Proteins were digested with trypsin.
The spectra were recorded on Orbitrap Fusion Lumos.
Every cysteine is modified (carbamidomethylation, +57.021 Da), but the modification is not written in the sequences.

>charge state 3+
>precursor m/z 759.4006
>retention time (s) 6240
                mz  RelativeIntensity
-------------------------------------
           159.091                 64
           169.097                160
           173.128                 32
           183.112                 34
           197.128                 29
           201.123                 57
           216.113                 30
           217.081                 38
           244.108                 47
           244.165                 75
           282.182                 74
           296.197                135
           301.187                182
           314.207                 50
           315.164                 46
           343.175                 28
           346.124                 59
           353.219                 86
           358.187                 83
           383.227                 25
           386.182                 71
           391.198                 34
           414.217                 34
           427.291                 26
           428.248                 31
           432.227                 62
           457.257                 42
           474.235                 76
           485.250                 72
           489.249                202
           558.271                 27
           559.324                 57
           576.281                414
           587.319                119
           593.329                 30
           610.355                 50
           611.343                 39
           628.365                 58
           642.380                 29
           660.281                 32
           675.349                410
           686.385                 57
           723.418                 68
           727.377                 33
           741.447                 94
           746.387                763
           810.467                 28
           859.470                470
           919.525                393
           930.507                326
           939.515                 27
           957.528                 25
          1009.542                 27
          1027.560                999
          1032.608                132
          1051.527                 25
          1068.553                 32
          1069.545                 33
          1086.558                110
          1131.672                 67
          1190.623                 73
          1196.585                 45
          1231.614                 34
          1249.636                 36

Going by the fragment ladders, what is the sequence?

Precursor m/z = 759.4006, charge = 3+, neutral mass = 2275.180 Da.

y ladder from the C-terminus, baseline water + proton = 19.018:
y2 244.165: +225.147 = a gap consistent with K + P
y3 301.187: +57.022 = G
y4 432.227: +131.040 = M
y5 489.249: +57.022 = G
y6 576.281: +87.032 = S
y7 675.349: +99.068 = V
y8 746.387: +71.038 = A
y9 859.470: +113.083 = L/I
y10 930.507: +71.037 = A
y11 1027.560: +97.053 = P
y12 1190.623: +163.063 = Y
What is left from the last y ion to MH+: 1085.56 = a gap, not read here

b ladder, read from the N-terminal end, beginning with a proton (1.007):
b2 201.123: +200.116 = a gap consistent with L/I + S, or T + V
b3 314.207: +113.084 = L/I
b4 427.291: +113.084 = L/I
b6 628.365: +201.074 = a gap consistent with N + S
b7 741.447: +113.082 = L/I
b9 957.528: +216.081 = a gap consistent with D + T, or E + S
b10 1086.558: +129.030 = E
b11 1249.636: +163.078 = Y

That gives {200.116}LL{201.074}L{216.081}EYPALAVSGMG{225.147}; these steps do not settle the rest. Leu and Ile weigh the same, so both are written L.

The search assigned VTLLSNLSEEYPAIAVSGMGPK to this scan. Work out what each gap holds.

200.116 Da is VT, whose residues add up to 200.116.
201.074 Da is SN, whose residues add up to 201.075.
216.081 Da is SE, whose residues add up to 216.075.
225.147 Da is PK, whose residues add up to 225.148.
The whole peptide comes to 2275.177 Da, against 2275.180 measured.

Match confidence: very high
Peaks accounted for: 1027.560 y11 | 746.387 y8 | 859.470 y9 | 576.281 y6 | 675.349 y7 | 930.507 y10 | 489.249 y5 | 301.187 y3 | 169.097 int. PA | 296.197 b3-H2O | 1086.558 b10 | 741.447 b7 | 353.219 int. PAIA | 244.165 y2 | 282.182 int. PAI | 1190.623 y12 | 432.227 y4 | 346.124 int. SEE | 628.365 b6 | 201.123 b2 | 314.207 b3 | 610.355 b6-H2O | 315.164 int. LSN | 611.343 b6-NH3 | 217.081 int. SE | 1249.636 b11 | 414.217 y4-H2O | 183.112 b2-H2O | 1231.614 b11-H2O | 1069.545 b10-NH3 | 173.128 a2 | 1068.553 b10-H2O | 428.248 int. LLSN | 810.467 b8-H2O | 939.515 b9-H2O | 558.271 y6-H2O | 1009.542 y11-H2O | 427.291 b4 | 957.528 b9
Likely interfering peptide: AAGWVIPVYNLVSK (2+, m/z 758.93): 386.182 b4 | 485.250 b5 | 919.525 y8 | 1032.608 y9 | 1131.672 y10